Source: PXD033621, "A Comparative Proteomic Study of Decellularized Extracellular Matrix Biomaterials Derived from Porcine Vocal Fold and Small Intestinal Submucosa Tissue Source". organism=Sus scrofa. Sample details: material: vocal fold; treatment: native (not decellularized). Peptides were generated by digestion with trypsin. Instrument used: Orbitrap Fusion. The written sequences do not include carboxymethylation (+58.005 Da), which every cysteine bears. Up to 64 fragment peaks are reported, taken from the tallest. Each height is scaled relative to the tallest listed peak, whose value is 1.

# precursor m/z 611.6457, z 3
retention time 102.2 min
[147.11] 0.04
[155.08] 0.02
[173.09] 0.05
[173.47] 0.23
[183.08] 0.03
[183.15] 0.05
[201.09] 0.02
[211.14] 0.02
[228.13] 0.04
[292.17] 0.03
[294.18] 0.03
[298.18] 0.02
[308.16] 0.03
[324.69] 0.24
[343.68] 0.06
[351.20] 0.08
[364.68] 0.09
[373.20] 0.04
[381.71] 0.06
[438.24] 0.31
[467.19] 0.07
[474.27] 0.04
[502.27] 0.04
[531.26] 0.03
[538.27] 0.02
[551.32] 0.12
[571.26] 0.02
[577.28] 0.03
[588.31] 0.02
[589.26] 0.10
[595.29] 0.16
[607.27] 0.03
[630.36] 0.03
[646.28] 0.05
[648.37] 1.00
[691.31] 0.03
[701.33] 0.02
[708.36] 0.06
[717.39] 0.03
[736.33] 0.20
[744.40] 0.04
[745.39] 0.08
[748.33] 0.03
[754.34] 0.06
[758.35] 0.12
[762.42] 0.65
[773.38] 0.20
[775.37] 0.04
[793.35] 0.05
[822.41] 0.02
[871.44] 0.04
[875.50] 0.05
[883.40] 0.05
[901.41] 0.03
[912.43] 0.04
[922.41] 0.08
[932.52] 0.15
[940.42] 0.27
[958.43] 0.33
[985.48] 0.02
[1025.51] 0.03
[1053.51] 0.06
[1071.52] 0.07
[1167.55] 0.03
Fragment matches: 147.11 y1 | 173.09 a2 | 183.08 b2-H2O | 183.15 int(PI-CO) | 201.09 b2 | 211.14 int(PI) | 228.13 int(IN) | 292.17 int(YK) | 294.18 y2 | 298.18 int(PIS) | 324.69 y6²⁺ | 351.20 y3 | 373.20 y7-NH3²⁺ | 381.71 y7²⁺ | 438.24 y4 | 467.19 int(DFFG) | 502.27 int(PISGF) | 538.27 int(KDFF) | 551.32 y5 | 589.26 b5-H2O | 607.27 b5 | 630.36 y6-H2O | 648.37 y6 | 736.33 b6-H2O | 744.40 y7-H2O | 745.39 y7-NH3 | 754.34 b6 | 762.42 y7 | 875.50 y8 | 883.40 b7-H2O | 901.41 b7 | 932.52 y9 | 940.42 b8-H2O | 958.43 b8 | 1053.51 b9-H2O | 1071.52 b9 | 1167.55 b10-H2O
Ranked matches:
1) EAYKDFFGINPISGFK [secure]
Modifications: none
Error: +0.4 ppm
Bond coverage: 12 of 15
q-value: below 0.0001
Precursor neutral mass: 1831.915 Da